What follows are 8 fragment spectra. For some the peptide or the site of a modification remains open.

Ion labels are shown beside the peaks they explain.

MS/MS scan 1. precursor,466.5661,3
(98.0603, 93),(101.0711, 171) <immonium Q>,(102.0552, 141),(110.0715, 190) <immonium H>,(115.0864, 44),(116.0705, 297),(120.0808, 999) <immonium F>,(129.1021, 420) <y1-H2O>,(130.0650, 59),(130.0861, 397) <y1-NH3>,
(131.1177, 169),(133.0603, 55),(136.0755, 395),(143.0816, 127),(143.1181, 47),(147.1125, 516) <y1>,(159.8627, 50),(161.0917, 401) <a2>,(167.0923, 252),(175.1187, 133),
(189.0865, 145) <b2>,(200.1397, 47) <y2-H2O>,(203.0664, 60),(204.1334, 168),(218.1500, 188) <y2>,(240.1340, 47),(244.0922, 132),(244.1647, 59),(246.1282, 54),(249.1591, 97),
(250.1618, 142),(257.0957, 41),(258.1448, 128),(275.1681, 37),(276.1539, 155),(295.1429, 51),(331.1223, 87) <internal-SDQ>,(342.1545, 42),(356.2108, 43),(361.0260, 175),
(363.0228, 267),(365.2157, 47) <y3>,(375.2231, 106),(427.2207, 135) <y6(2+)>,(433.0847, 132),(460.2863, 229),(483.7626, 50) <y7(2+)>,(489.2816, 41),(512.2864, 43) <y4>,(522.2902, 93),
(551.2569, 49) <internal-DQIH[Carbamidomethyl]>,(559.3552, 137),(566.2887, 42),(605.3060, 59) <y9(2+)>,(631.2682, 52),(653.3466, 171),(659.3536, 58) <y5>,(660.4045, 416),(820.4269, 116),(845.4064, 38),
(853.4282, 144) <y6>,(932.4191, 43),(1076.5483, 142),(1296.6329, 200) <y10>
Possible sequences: {"TSDQIH[Carbamidomethyl]FFFAK": "90%"}
Bond coverage: 9 of 10
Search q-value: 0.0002

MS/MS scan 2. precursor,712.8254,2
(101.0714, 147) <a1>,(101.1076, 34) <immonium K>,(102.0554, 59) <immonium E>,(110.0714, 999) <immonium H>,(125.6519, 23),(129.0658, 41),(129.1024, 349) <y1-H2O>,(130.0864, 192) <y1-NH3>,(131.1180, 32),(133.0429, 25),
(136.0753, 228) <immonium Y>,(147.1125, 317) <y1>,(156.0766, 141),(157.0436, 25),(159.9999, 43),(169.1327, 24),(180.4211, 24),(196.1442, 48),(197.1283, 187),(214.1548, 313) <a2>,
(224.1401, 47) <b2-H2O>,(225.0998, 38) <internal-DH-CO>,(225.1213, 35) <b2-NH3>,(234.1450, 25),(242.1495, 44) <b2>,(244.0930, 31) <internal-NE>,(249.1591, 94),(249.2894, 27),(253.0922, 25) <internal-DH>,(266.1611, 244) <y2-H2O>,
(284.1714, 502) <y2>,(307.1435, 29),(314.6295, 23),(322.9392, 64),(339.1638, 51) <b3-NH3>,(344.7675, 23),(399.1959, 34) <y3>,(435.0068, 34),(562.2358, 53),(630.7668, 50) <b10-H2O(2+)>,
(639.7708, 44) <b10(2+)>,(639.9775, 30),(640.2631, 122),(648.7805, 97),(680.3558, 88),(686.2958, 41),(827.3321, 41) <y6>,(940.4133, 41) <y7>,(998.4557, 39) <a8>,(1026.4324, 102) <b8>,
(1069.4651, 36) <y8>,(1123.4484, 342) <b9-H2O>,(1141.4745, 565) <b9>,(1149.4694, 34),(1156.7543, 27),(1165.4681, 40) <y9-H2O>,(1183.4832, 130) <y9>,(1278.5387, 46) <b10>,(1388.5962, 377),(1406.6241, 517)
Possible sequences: {"QLNEINYEDHK with a sodium ion in place of a proton (+21.982 Da) (unlocalised)": "90%"}

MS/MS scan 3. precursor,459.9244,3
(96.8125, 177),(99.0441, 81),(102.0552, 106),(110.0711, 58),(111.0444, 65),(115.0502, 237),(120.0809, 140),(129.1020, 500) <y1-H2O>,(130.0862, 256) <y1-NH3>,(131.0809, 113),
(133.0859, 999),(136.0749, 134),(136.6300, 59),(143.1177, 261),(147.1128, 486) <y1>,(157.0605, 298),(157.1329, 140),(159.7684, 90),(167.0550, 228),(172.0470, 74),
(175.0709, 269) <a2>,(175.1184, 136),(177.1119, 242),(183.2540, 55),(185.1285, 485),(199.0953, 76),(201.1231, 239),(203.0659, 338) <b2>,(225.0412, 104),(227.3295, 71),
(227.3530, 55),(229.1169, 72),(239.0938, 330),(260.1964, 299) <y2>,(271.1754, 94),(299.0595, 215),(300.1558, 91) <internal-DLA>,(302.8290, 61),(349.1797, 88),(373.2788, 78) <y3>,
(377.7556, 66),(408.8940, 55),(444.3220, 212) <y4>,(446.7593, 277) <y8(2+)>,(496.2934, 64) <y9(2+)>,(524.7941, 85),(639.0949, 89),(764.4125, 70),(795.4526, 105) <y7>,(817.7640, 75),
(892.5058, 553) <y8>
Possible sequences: {"SDLAVPSELALLK plus a sodium ion in place of a proton (+21.982 Da), site not determined": "90%"}

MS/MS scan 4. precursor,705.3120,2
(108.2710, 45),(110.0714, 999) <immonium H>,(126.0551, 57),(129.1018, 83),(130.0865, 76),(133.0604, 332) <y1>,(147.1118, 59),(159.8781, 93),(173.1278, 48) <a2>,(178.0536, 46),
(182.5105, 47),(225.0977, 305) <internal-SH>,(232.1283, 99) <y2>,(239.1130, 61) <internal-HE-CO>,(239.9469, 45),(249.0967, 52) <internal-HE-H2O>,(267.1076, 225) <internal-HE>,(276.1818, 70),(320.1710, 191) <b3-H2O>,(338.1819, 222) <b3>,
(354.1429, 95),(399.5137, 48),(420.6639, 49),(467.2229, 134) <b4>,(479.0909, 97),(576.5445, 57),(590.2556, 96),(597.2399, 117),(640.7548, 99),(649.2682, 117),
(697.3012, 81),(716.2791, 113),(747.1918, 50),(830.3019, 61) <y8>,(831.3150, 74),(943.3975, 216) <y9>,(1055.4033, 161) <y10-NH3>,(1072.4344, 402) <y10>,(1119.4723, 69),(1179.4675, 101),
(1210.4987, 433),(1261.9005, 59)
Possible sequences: {"ISHELDSASSEVN, carrying a sodium ion in place of a proton (+21.982 Da) at an undetermined site": "40%"}

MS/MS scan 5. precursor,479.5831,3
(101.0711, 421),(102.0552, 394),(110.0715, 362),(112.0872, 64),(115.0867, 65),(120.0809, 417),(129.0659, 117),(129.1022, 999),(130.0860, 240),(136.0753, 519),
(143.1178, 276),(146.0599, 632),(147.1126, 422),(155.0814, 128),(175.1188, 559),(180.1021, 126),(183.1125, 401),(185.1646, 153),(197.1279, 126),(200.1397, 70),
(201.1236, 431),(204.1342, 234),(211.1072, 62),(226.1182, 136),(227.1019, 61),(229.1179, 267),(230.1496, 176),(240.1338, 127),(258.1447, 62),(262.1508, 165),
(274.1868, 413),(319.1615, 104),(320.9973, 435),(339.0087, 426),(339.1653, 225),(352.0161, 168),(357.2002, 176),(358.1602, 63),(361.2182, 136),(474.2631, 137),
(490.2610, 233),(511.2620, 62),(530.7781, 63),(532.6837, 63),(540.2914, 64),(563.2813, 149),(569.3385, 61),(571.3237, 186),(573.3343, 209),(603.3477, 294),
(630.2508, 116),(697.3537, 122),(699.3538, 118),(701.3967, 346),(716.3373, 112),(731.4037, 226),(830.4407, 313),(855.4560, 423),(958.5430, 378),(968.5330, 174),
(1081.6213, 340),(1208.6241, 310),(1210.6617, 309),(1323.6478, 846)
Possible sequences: unknown

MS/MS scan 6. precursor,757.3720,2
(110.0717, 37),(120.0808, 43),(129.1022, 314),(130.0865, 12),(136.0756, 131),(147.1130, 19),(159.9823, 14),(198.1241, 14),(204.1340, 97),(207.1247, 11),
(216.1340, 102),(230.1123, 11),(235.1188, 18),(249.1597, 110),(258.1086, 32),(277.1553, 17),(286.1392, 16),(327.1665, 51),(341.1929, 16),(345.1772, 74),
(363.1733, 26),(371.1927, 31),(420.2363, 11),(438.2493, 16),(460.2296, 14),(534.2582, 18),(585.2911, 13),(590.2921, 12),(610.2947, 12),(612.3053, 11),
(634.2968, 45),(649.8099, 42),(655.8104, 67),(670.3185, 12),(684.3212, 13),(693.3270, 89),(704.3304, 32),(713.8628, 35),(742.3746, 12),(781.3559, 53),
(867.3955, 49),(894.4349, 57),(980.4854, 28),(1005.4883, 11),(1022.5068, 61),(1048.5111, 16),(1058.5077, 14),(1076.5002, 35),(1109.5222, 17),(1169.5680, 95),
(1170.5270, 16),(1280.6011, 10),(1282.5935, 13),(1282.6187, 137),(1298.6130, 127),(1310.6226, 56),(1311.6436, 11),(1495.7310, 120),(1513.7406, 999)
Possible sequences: unidentified

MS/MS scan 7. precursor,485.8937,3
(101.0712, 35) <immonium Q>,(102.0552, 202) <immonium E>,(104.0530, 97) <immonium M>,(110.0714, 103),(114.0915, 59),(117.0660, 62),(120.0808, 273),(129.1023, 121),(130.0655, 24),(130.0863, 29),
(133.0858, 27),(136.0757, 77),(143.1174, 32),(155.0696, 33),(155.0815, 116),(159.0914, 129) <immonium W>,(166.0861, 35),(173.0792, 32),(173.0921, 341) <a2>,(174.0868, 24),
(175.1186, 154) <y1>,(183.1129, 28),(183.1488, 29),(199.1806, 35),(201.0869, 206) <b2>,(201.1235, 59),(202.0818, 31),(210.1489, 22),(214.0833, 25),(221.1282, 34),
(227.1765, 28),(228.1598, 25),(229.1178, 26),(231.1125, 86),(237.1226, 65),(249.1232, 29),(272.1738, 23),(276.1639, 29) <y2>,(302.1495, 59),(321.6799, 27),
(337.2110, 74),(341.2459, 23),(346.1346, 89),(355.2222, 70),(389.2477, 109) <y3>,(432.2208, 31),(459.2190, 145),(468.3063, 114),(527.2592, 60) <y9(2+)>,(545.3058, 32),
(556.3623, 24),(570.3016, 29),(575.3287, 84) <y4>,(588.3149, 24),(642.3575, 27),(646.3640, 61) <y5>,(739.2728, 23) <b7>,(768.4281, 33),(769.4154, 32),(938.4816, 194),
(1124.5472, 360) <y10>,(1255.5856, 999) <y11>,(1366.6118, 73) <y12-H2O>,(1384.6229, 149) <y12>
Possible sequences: {"AEMADQAAAWLTR, carrying a sodium ion in place of a proton (+21.982 Da) at an undetermined site": "90%"}

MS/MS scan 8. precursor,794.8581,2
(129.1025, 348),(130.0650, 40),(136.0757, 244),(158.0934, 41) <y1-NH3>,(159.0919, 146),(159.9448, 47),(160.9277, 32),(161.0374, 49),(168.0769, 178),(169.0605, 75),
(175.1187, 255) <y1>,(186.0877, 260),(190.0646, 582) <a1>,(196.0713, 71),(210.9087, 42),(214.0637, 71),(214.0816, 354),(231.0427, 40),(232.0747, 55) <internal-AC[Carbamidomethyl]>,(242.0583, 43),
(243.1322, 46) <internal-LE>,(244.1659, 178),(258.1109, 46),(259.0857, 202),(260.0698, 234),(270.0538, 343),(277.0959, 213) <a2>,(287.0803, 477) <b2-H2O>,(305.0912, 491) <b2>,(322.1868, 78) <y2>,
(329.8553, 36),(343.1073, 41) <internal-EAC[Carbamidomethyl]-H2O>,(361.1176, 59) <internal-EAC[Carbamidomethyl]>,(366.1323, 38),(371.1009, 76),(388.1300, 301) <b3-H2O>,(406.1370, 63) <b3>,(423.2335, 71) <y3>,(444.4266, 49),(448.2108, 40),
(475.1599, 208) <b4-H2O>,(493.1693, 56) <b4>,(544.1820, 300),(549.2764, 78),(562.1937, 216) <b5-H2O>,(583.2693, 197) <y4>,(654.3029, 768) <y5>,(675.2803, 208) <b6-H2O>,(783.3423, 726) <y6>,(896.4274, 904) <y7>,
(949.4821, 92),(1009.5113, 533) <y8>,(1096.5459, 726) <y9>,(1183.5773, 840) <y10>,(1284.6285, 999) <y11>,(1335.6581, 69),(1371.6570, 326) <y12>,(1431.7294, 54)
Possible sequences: {"[Carbamidomethyl]-C[Carbamidomethyl]STSSLLEAC[Carbamidomethyl]TFR": "75%"}

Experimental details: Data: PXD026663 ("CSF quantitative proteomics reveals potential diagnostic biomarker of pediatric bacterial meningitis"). This sample is of Homo sapiens origin. Proteolytic enzyme: trypsin. Instrument for these spectra: Q Exactive. Fragments with a clear isotope pattern were recalculated as singly charged ions.